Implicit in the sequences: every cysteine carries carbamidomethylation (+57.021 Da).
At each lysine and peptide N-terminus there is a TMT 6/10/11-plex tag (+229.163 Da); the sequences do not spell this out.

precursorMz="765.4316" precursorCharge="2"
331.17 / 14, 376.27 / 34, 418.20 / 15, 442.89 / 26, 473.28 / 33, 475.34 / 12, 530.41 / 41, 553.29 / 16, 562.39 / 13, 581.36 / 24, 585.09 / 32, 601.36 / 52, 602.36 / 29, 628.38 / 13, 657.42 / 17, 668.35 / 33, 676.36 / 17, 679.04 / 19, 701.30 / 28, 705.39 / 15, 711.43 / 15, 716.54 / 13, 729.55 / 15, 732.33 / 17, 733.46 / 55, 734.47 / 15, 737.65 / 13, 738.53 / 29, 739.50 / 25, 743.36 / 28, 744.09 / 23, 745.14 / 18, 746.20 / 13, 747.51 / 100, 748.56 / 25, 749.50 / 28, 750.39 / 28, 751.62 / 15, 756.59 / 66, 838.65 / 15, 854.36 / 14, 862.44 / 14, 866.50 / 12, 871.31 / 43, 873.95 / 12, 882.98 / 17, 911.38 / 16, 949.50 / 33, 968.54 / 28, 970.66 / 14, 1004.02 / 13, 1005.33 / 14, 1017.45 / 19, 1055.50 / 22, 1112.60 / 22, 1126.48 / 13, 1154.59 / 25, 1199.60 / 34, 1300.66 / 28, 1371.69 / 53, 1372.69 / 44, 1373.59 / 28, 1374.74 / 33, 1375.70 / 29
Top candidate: TSYSVSNSVK
Match confidence: 99%
Runners-up: none
Formula: C61[13C]8H114N14[15N]2O22
Mass error: -1.1 ppm
Organism: Mus musculus
Termini: one end was not made by the enzyme
Ion assignments:
| m/z | ion |
|---|---|
| 756.59 | prec-H2O++ |
| 376.27 | y1 |
| 1199.60 | y9 |
| 949.50 | y7 |
| 668.35 | b4 |
| 749.50 | b5-H2O |
| 968.54 | b7 |
| 1154.59 | b9 |
| 581.36 | b3 |
| 1055.50 | b8 |
| 1112.60 | y8 |
| 676.36 | y4 |
| 553.29 | a3 |
| 418.20 | b2 |
| 331.17 | b1 |
| 862.44 | y6 |
| 854.36 | b6 |
| 562.39 | y3 |
| 475.34 | y2 |

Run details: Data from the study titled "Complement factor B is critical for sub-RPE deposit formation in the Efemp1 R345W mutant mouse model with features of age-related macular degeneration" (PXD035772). Organism of origin: Mus musculus. The digesting enzyme was trypsin. Peptides were fragmented with CID and the spectra were recorded on Orbitrap Fusion Lumos. Low-resolution MS/MS; allow 0.5 m/z on fragment masses.